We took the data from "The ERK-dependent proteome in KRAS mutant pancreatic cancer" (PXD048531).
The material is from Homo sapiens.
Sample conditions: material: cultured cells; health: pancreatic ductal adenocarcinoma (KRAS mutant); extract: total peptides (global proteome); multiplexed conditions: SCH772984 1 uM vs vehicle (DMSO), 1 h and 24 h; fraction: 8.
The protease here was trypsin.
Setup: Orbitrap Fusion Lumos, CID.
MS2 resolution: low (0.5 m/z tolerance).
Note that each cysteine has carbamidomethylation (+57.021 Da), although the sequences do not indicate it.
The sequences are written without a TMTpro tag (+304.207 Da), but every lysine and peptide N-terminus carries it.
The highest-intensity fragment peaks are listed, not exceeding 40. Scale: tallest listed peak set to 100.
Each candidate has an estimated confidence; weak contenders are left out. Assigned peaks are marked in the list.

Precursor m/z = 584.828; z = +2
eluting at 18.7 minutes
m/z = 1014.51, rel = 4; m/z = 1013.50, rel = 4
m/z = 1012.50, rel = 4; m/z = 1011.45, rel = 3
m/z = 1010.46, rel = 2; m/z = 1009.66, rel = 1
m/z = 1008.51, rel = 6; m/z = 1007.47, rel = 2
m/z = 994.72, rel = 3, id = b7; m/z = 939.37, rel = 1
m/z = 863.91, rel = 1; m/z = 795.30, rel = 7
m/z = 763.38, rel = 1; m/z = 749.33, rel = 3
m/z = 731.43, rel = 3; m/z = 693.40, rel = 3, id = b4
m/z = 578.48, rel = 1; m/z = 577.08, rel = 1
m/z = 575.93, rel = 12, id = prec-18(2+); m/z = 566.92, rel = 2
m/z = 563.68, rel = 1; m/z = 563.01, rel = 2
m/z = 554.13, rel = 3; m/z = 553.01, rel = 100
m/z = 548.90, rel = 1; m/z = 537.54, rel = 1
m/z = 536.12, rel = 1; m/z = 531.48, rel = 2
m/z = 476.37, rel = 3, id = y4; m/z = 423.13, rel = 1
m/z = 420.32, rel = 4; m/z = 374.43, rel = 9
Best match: TASETSLR
Est. probability: 90%
Monoisotopic mass: 1167.6420 Da
Share of listed intensity explained: 11%
Cleavages seen: 2 of 7
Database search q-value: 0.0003
Source protein: Protein sidekick-1 (SDK1, Q7Z5N4)
Protein positions: 1184-1191
Protein's organism: Homo sapiens
Residues the ladder does not order: T1-E4, T5-L7